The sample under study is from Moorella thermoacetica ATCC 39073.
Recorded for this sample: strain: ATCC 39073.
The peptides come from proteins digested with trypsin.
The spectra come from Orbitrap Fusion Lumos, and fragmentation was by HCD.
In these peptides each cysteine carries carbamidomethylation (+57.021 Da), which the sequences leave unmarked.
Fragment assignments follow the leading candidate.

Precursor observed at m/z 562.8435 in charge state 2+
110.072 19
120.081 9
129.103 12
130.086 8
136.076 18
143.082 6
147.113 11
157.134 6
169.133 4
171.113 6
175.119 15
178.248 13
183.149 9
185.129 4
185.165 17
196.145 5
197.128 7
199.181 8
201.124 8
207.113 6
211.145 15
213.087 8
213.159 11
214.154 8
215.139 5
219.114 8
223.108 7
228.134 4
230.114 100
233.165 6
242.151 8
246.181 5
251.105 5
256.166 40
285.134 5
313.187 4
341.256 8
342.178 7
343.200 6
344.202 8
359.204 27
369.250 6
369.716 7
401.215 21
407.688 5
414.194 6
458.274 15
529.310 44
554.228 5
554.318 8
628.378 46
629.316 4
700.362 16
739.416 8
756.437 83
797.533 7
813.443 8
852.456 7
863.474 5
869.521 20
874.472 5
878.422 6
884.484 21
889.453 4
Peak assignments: 175.119: y1; 359.204: y3; 458.274: y4; 529.310: y5; 628.378: y6; 756.437: y7; 869.521: y8; 143.082: b2; 256.166: b3; 369.250: b4; 342.178: y3-NH3; 739.416: y7-NH3; 369.716: y7-H2O(2+); 341.256: a4
Suggested sequence: AALIQVAVPSR
Assignment confidence: confident
Modifications: none; Formula: C50H89N15O14; Error: +1.0 ppm; Bond coverage: 8 of 10; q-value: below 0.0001; Neutral mass: 1123.672 Da; Order not shown by the fragments: P9-S10
Another precursor seems to contribute: QIALAIDPER [z=2] - 242.151: b2; 313.187: b3; 401.215: y3; 700.362: y6; 813.443: y7; 884.484: y8